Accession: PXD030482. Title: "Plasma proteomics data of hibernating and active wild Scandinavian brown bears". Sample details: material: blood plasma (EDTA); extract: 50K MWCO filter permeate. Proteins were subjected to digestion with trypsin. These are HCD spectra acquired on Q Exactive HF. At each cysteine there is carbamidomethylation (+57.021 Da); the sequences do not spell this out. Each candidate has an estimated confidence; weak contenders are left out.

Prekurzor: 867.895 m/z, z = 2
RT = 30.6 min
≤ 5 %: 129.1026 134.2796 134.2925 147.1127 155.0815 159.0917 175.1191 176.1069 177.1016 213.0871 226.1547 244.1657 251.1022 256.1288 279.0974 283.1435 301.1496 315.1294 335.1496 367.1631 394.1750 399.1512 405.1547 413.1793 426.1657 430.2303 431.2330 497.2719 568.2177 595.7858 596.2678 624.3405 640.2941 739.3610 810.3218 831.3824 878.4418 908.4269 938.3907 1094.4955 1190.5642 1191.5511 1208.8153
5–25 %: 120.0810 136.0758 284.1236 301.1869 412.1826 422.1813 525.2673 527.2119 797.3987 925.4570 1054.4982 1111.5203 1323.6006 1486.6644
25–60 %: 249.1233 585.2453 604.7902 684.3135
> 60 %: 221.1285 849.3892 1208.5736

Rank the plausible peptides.
#1 TFYDPGEQIVYSCR, probability 99%

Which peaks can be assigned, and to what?
imm. F: 120.0810
imm. Y: 136.0758
int PG: 155.0815
y1: 175.1191
int DP: 213.0871
a2: 221.1285
b2: 249.1233
int YS: 251.1022
int YD: 279.0974
int PGE: 284.1236
int GEQ: 315.1294
y2: 335.1496
b3-18: 394.1750
int DPGE: 399.1512
y3-17: 405.1547
b3: 412.1826
y3: 422.1813
int FYD: 426.1657
int PGEQI: 525.2673
b4: 527.2119
y4-17: 568.2177
y4: 585.2453
y10-18^2: 595.7858
y10^2: 604.7902
y5: 684.3135
y6: 797.3987
y7-17: 908.4269
y7: 925.4570
b8: 938.3907
y8: 1054.4982
y9-17: 1094.4955
y9: 1111.5203
y10-18: 1190.5642
y10-17: 1191.5511
y10: 1208.5736
y11: 1323.6006
y12: 1486.6644

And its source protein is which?
Beta-2-glycoprotein 1 (APOH, A0A452RRK4, Ursus americanus), residues 39 to 52 (not unique: other genes encoding it, 1).